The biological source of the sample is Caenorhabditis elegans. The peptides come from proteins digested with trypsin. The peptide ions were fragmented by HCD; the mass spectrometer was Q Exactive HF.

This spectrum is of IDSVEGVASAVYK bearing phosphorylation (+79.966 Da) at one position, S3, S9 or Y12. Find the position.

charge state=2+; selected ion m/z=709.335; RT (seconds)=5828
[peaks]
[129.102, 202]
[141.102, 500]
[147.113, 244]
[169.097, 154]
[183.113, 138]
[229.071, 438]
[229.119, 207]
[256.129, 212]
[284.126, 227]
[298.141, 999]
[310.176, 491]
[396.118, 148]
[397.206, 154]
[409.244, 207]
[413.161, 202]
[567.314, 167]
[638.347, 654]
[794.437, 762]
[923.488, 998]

The signal assigned to y_6 at 638.347, y_8 at 794.437 and y_9 at 923.488 is compatible with S3 and not with S9. S3 accounts for y_6 at 638.347, y_8 at 794.437 and y_9 at 923.488, which Y12 cannot do. S3 is the site: IDS[+79.9663]VEGVASAVYK.

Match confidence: firm
Interpreted peaks: 129.102 -> y_1-18 | 147.113 -> y_1 | 229.119 -> b_2 | 298.141 -> b_3-98 | 310.176 -> y_2 | 396.118 -> b_3 | 397.206 -> b_4-98 | 409.244 -> y_3 | 567.314 -> y_5 | 638.347 -> y_6 | 794.437 -> y_8 | 923.488 -> y_9